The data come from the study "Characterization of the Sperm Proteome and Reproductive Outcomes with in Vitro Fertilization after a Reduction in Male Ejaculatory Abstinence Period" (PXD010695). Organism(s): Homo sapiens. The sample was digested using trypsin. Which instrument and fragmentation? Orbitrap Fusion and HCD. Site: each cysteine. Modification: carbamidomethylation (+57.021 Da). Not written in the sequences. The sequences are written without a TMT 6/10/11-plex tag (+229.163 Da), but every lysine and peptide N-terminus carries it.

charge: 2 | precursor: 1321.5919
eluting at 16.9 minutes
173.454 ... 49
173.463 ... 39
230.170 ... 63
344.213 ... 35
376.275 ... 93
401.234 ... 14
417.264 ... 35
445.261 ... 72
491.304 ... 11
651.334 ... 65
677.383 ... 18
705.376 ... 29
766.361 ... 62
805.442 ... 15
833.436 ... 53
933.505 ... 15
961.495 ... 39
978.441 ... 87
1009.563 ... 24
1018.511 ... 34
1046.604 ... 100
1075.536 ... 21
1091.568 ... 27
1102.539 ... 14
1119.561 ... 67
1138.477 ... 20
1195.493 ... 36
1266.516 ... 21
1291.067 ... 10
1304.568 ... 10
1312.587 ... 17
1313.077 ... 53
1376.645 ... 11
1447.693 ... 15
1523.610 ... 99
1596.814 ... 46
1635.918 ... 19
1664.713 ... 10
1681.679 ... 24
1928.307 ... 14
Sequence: NTPYQQGTPCAGCPDDCDK (very high, 99%)
Mods: only the fixed ones | Precursor mass error: +3.0 ppm | Explained intensity: 75% | Backbone bonds with an ion: 15 of 18 | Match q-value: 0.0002 | Protein match: Cysteine-rich secretory protein 2 (CRISP2, P16562) | Species: Homo sapiens | Order not fixed by the main ion series: P3-Y4, P9-C10, P14-D15
Peaks accounted for:
173.454 ... 49 [unknown]
173.463 ... 39 [unknown]
230.170 ... 63 [tag ion]
344.213 ... 35 [b1]
376.275 ... 93 [y1]
401.234 ... 14 [unknown]
417.264 ... 35 [a2]
445.261 ... 72 [b2]
491.304 ... 11 [y2]
651.334 ... 65 [y3]
677.383 ... 18 [a4]
705.376 ... 29 [b4]
766.361 ... 62 [y4]
805.442 ... 15 [a5]
833.436 ... 53 [b5]
933.505 ... 15 [a6]
961.495 ... 39 [b6]
978.441 ... 87 [y6]
1009.563 ... 24 [unknown]
1018.511 ... 34 [b7]
1046.604 ... 100 [unknown]
1075.536 ... 21 [unknown]
1091.568 ... 27 [a8]
1102.539 ... 14 [b8-NH3]
1119.561 ... 67 [b8]
1138.477 ... 20 [y7]
1195.493 ... 36 [y8]
1266.516 ... 21 [unknown]
1291.067 ... 10 [unknown]
1304.568 ... 10 [unknown]
1312.587 ... 17 [parent-H2O^2+]
1313.077 ... 53 [parent-NH3^2+]
1376.645 ... 11 [b10]
1447.693 ... 15 [b11]
1523.610 ... 99 [y11]
1596.814 ... 46 [unknown]
1635.918 ... 19 [unknown]
1664.713 ... 10 [unknown]
1681.679 ... 24 [y13]
1928.307 ... 14 [unknown]